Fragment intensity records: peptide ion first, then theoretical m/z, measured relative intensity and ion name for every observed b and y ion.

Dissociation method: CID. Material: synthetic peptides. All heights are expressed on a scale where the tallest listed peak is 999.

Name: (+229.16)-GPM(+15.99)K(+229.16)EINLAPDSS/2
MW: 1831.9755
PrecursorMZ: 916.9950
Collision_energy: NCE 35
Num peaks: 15
405.162 93 y4
476.199 23 y5
565.836 46 b6^2+
589.283 46 y6
622.857 232 b7^2+
679.399 511 b8^2+
714.918 999 b9^2+
820.958 651 b11^2+
864.474 116 b12^2+
888.538 23 b4
1017.580 23 b5
1130.664 46 b6
1244.707 23 b7
1357.791 70 b8
1428.828 163 b9

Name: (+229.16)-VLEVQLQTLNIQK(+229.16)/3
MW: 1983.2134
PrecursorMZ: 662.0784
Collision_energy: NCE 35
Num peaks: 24
309.213 39 y3^2+
329.239 39 b1
366.234 39 y4^2+
376.276 473 y1
422.776 26 y5^2+
442.323 39 b2
473.300 210 y6^2+
504.334 999 y2
537.329 26 y7^2+
571.365 250 b3
593.871 92 y8^2+
617.418 263 y3
670.434 53 b4
731.461 368 y4
771.956 26 y11^2+
798.492 118 b5
828.498 53 y12^2+
844.545 53 y5
911.576 79 b6
945.593 66 y6
1039.635 105 b7
1073.652 13 y7
1140.683 39 b8
1253.767 53 b9

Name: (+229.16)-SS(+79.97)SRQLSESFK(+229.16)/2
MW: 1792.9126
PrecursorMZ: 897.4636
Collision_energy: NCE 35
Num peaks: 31
317.202 120 b1
376.276 490 y1
413.729 170 y5^2+
428.200 20 b5^2+
470.271 50 y6^2+
484.201 140 b2
484.742 160 b6^2+
523.344 250 y2
528.258 90 b7^2+
534.300 40 y7^2+
571.233 40 b3
592.779 130 b8^2+
610.376 999 y3
612.351 170 y8^2+
636.295 20 b9^2+
655.867 210 y9^2+
709.829 160 b10^2+
727.334 320 b4
739.419 330 y4
826.451 400 y5
855.392 639 b5
939.535 200 y6
968.476 210 b6
1055.508 30 b7
1067.593 300 y7
1184.551 380 b8
1223.695 90 y8
1271.583 50 b9
1310.727 420 y9
1418.651 120 b10
1477.725 20 y10

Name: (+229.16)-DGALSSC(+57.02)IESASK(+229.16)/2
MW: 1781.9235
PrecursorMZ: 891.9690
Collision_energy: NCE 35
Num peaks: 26
345.197 517 b1
376.276 333 y1
402.219 321 b2
463.308 413 y2
473.256 804 b3
534.345 264 y3
586.340 678 b4
621.377 919 y4
655.845 149 y10^2+
673.372 436 b5
691.363 11 y11^2+
750.419 539 y5
760.404 287 b6
863.504 368 y6
920.435 379 b7
1023.534 413 y7
1033.519 379 b8
1110.566 678 y8
1162.561 746 b9
1197.598 999 y9
1249.593 230 b10
1310.682 425 y10
1320.630 218 b11
1381.719 103 y11
1407.662 207 b12
1438.741 609 y12

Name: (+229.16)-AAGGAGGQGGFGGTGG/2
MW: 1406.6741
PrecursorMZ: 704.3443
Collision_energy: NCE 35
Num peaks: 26
234.108 45 y3
291.130 68 y4
301.207 136 b1
348.151 250 y5
372.244 182 b2
429.266 68 b3
486.287 45 b4
495.220 159 y6
552.241 204 y7
557.324 431 b5
609.263 681 y8
614.346 204 b6
671.367 250 b7
737.321 91 y9
794.343 136 y10
799.426 863 b8
851.364 409 y11
856.447 250 b9
913.469 318 b10
922.401 45 y12
979.423 68 y13
1036.444 227 y14
1060.537 999 b11
1107.481 114 y15
1117.559 341 b12
1174.580 204 b13

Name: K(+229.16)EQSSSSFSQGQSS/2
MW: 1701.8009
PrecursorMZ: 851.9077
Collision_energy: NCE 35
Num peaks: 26
321.140 10 y3
378.162 20 y4
487.308 50 b2
506.221 80 y5
555.785 20 b8^2+
593.253 240 y6
599.301 20 b9^2+
615.366 120 b3
663.330 110 b10^2+
691.841 140 b11^2+
702.398 120 b4
740.321 150 y7
755.870 999 b12^2+
789.430 300 b5
799.386 679 b13^2+
827.353 110 y8
876.462 140 b6
914.385 50 y9
963.494 170 b7
1001.417 50 y10
1088.449 60 y11
1110.563 679 b8
1197.595 260 b9
1216.508 50 y12
1325.653 330 b10
1382.675 80 b11

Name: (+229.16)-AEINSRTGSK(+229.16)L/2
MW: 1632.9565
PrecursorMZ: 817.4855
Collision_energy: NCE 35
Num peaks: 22
301.207 114 b1
430.250 340 b2
489.360 114 y2
543.334 136 b3
546.322 68 y8^2+
576.392 45 y3
602.864 681 y9^2+
633.413 136 y4
657.377 159 b4
667.385 68 y10^2+
734.461 318 y5
744.409 136 b5
751.938 999 b10^2+
890.562 68 y6
900.510 159 b6
977.594 136 y7
1001.558 45 b7
1058.579 45 b8
1091.637 182 y8
1145.611 45 b9
1204.721 250 y9
1333.764 136 y10

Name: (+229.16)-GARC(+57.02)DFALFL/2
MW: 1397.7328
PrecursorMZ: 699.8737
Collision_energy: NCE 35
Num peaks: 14
279.170 70 y2
358.229 10 b2
395.197 430 b5^2+
468.732 90 b6^2+
504.250 360 b7^2+
514.330 20 b3
560.792 999 b8^2+
610.360 10 y5
634.326 839 b9^2+
789.388 100 b5
936.456 30 b6
1007.493 120 b7
1120.577 230 b8
1267.646 10 b9